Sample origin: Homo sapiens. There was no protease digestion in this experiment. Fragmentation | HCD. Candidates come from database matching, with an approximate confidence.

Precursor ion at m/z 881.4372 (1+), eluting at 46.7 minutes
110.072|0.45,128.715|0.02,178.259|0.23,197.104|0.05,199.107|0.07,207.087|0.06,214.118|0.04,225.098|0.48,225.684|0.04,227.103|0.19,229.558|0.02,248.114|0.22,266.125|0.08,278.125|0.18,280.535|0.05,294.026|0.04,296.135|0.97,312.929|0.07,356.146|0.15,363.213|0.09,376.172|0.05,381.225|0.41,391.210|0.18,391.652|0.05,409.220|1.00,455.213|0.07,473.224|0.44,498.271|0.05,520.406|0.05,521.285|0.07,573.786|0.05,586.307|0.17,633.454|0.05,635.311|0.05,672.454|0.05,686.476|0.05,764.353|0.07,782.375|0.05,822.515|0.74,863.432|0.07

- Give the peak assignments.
  376.172 y3 +EEV, 473.224 y4 +P, 586.307 y5 +L, 225.098 b2 +HS, 296.135 b3 +A, 409.220 b4 +L, 635.311 b6 +PE, 764.353 b7 +E, 455.213 y4-H2O, 391.210 b4-H2O, 197.104 a2, 381.225 a4, 863.432 p-H2O, 199.107 internal-PE-CO, 227.103 internal-PE, 356.146 internal-PEE, 110.072 imm H

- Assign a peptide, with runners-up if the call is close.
  HSALPEEV
Estimated confidence: 0.99
Not ruled out: none in contention

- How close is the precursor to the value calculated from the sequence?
  The calculated value is m/z 881.4363, and the resulting error is +1.0 ppm.

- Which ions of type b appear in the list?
  b2, b3, b4, b6 and b7.